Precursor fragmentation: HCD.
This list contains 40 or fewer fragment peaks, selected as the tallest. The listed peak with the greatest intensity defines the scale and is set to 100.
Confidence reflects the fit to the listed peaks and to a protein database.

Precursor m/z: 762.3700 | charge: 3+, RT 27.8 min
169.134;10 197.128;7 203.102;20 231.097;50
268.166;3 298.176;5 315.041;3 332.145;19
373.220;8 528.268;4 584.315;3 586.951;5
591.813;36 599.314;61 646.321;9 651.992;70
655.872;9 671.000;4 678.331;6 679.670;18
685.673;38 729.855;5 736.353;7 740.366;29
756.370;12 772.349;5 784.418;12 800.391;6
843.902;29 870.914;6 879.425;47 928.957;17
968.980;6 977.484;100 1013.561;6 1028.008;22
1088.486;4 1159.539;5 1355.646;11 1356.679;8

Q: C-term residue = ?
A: R, arginine.

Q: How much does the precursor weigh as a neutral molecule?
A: From (m/z − 1.00728) × 3 we get 2284.088 Da.

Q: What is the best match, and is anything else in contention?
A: TETPVASQSSDKPSRDPETPR
Estimated confidence: 0.99
Could also be: nothing close

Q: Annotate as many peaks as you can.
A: internal PV-CO (169.134); internal PV (197.128); a2 (203.102); b2 (231.097); internal PVA (268.166); internal TPV (298.176); b3 (332.145); y3 (373.220); b5 (528.268); y10(2+) (591.813); y18(3+) (651.992); y19(3+) (685.673); y13(2+) (736.353); prec-H2O(3+) (756.370); y14(2+) (800.391); b16(2+) (843.902); y16-NH3(2+) (870.914); y16(2+) (879.425); y17(2+) (928.957); y18-NH3(2+) (968.980); y18(2+) (977.484); y19(2+) (1028.008)